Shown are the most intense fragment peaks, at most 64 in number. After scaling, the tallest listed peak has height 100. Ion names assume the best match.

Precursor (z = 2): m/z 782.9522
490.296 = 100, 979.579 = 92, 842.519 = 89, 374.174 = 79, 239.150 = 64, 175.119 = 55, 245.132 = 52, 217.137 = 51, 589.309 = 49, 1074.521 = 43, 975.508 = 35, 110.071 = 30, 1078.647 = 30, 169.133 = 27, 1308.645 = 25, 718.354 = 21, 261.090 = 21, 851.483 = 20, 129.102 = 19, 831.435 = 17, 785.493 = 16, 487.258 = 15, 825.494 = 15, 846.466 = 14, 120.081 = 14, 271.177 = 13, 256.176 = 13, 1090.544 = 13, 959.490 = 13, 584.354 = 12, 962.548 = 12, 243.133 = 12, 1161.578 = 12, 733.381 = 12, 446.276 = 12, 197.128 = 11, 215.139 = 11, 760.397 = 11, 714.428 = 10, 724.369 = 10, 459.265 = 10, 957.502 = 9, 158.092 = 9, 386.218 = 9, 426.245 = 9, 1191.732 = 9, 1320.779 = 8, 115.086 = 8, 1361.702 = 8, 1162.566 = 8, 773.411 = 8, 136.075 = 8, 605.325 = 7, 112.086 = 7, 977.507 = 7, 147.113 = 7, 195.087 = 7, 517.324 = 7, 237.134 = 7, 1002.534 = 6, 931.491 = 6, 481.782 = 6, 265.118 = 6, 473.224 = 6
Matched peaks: 110.071: imm(H) | 112.086: imm(R-NH3) | 129.102: y1-H2O | 147.113: y1 | 195.087: int HG | 215.139: int EL-CO | 217.137: a2 | 237.134: int VH | 243.133: int EL | 245.132: b2 | 261.090: int ME | 374.174: b3 | 459.265: a4 | 481.782: y9-NH3^2 | 487.258: b4 | 490.296: y9^2 | 785.493: y7 | 825.494: y8-NH3 | 842.519: y8 | 962.548: y9-NH3 | 979.579: y9 | 1078.647: y10 | 1191.732: y11 | 1320.779: y12
Likeliest peptide: LMELVHGGLQLRAK
Probability correct: 0.99
Precursor error: -1.3 ppm | Explained intensity: 52% | Bonds covered: 7 of 13 | Order taken from the database: L1-M2, G8-A13

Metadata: Fragmentation technique: HCD. No biological sample was used; the peptides were synthesised.